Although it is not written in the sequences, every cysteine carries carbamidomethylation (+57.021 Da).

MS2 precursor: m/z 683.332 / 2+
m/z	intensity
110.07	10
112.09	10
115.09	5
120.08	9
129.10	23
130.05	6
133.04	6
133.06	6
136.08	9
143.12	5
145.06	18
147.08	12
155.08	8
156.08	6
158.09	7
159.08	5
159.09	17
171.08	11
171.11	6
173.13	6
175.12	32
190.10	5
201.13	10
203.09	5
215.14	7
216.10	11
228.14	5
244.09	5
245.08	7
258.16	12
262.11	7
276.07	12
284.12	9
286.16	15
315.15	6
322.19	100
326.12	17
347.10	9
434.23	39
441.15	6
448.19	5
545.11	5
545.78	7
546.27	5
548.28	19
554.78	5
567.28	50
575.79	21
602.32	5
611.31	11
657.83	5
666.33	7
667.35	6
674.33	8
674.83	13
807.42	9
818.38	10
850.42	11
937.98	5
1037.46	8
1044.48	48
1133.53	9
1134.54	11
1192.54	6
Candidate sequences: {"SGAPGEYRPEFR": "secure, 99%"}
Chemical formula: C60H88N18O19
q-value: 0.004
From protein: Plectin/eS10 N-terminal domain-containing protein (AXG93_773s1910, A0A176WA08)
Protein positions: 160-171
Taxon: Marchantia polymorpha
Neutral mass: 1364.649 Da
Residues whose order the peaks leave open: S1-G2, P4-E6, Y7-R8, P9-E10
Peak annotations:
mz,ion
175.12,y1
322.19,y2
548.28,y4
434.23,y6 2+
575.79,y9 2+
611.31,y10 2+
145.06,b2
216.10,b3
818.38,b8
1044.48,b10
158.09,y1-NH3
850.42,y6-NH3
1133.53,y9-NH3
567.28,y9-NH3 2+
674.33,precursor-H2O 2+
155.08,internal PG
284.12,internal PGE
546.27,internal EYRP
112.09,immonium R-NH3
120.08,immonium F
136.08,immonium Y
674.83,precursor-H2O 2+ 13C
1134.54,y9-NH3 13C

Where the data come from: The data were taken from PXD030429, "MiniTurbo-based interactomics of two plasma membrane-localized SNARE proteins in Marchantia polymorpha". This one is from Marchantia polymorpha. Protein cleavage by trypsin. Instrument: Q Exactive; fragmentation: HCD.